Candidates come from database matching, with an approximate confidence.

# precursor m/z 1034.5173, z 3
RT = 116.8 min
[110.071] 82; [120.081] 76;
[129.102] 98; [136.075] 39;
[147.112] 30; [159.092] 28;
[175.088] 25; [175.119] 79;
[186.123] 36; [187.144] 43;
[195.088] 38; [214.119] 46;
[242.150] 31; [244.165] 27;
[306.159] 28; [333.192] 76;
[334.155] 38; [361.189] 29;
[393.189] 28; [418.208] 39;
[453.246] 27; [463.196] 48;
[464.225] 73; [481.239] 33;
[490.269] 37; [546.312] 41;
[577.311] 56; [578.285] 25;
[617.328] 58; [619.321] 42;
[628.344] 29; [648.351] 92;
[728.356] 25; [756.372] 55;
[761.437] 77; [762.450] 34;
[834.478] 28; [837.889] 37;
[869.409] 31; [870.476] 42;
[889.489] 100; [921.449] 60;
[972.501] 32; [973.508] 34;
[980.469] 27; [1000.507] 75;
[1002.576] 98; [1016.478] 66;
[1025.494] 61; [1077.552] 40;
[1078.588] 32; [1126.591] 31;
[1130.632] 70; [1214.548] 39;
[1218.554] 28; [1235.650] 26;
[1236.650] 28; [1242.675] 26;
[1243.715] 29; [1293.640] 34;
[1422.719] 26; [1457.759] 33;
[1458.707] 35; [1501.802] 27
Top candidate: VSSELEQARPQ[Deamidated]TSGEEELQLQLALAMSR (65%) or VSSELEQ[Deamidated]ARPQTSGEEELQLQLALAMSR (5%) or something else (30%)
Fragment annotation, taking the likeliest candidate:
y1 175.119
y3 393.189
y4 464.225
y5 577.311
y6 648.351
y7 761.437
y8 889.489
b9 1000.507
y9 1002.576
y10 1130.632
y11 1243.715
y23^2 1293.640
y13 1501.802

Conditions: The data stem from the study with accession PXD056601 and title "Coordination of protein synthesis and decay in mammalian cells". The sample derives from Mus musculus. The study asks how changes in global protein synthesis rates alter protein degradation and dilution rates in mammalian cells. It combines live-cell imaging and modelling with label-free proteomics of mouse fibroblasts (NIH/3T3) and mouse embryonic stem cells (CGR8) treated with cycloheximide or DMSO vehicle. The protein sample was treated with trypsin for digestion. Recorded with HCD fragmentation (instrument: Orbitrap Exploris 480).